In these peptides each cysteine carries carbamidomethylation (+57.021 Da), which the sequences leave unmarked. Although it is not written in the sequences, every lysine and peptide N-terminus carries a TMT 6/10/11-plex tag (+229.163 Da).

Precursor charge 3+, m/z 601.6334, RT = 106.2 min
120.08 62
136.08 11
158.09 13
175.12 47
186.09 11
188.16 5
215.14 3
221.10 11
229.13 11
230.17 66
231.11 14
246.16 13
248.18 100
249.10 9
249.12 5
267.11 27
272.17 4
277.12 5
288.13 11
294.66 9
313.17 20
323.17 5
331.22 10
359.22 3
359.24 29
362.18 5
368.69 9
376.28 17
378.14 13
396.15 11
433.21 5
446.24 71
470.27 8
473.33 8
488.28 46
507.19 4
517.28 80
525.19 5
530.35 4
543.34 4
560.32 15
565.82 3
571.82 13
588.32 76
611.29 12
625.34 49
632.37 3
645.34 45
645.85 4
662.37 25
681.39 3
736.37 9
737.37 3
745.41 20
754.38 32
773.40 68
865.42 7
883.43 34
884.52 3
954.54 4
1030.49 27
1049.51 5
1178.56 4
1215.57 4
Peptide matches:
1. TDAAGQFEEHELAR (confidence 99%)
Mods: only the fixed ones
Chemical formula: C74[13C]4H120N21[15N]O27
Calculated mass: 1801.8798 Da
Intensity explained: 77%
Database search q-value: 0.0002
Protein: Intermembrane lipid transfer protein VPS13D (VPS13D, Q5THJ4)
Taxon: Homo sapiens
Residues whose order the peaks leave open: none
Annotation: 120.08 [Imm-F]; 158.09 [y1-NH3]; 175.12 [y1]; 186.09 [internal GQ]; 229.13 [y2-NH3]; 230.17 [whole tag]; 246.16 [y2]; 249.10 [internal EH-H2O]; 249.12 [internal FE-CO]; 267.11 [internal EH]; 277.12 [internal FE]; 313.17 [y5 2+]; 331.22 [b1]; 359.24 [y3]; 368.69 [y6-H2O 2+]; 378.14 [internal EEH-H2O]; 396.15 [internal EEH]; 433.21 [y7-H2O 2+]; 446.24 [b2]; 470.27 [y4-H2O]; 488.28 [y4]; 517.28 [b3]; 525.19 [internal EEHE]; 560.32 [a4]; 588.32 [b4]; 625.34 [y5]; 645.34 [b5]; 736.37 [y6-H2O]; 745.41 [a6]; 754.38 [y6]; 773.40 [b6]; 865.42 [y7-H2O]; 883.43 [y7]; 1030.49 [y8]; 1049.51 [b8]; 1178.56 [b9]; 1215.57 [y10]

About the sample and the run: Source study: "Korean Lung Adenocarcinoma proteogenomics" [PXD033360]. The sample material stems from Homo sapiens. Sample conditions: material: lung tissue; clinical group: never-smoker lung adenocarcinoma without EGFR or ALK alteration; extract: tryptic peptides, high-pH reversed-phase fraction, global proteome; fraction: 4. The sample was digested using trypsin. Instrument = Q Exactive; fragmentation = HCD.